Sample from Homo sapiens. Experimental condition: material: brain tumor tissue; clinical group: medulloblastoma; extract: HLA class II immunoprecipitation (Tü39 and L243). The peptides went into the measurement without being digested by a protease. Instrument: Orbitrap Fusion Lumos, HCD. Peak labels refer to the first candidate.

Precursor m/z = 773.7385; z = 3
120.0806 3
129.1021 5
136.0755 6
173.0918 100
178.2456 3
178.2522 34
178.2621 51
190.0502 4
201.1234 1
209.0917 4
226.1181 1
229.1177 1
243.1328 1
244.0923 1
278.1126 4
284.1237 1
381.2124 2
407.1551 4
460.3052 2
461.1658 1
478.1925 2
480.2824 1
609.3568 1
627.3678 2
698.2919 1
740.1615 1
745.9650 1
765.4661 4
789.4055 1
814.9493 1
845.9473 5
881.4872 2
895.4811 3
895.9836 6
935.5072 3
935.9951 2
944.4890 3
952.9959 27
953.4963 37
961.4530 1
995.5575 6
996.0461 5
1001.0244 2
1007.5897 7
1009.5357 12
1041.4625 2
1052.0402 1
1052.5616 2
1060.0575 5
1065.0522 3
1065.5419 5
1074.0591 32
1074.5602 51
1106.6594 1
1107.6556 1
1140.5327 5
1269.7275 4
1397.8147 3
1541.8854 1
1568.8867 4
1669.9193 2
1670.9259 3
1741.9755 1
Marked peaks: y2 +PG 173.09, b2 +YN 278.11, b3 +E 407.16, b4 +A 478.19, b9 1041.46, b10 +V 1140.53, b14^2 789.41, b15^2 +L 845.95, b16^2 +V 895.48, b17^2 +D 953.00, b18^2 +L 1009.54, b19^2 +E 1074.06, y3-H2O 284.12, b4-NH3 461.17, b17-NH3^2 944.49, b18-NH3^2 1001.02, b19-H2O^2 1065.05, b19-NH3^2 1065.54, DL-CO internal 201.12, DL internal 229.12, LE internal 243.13, NE internal 244.09, immonium Y 136.08, b16^2 isotope 895.98, b17^2 isotope 953.50, b19^2 isotope 1074.56
Proposed sequence: YNEATGNKYVPRAILVDLEPG (99%)
Chemical formula: C104H163N27O33 | Monoisotopic mass: 2318.1907 Da | Share of listed intensity explained: 64% | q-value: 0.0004 | Protein: Tubulin beta-2B chain (TUBB2B, Q9BVA1) | Location: 51-71 | Species: Homo sapiens | Neutral mass: 2318.194 Da | Residues the ladder does not order: Y1-N2, T5-Y9, P11-I14, P20-G21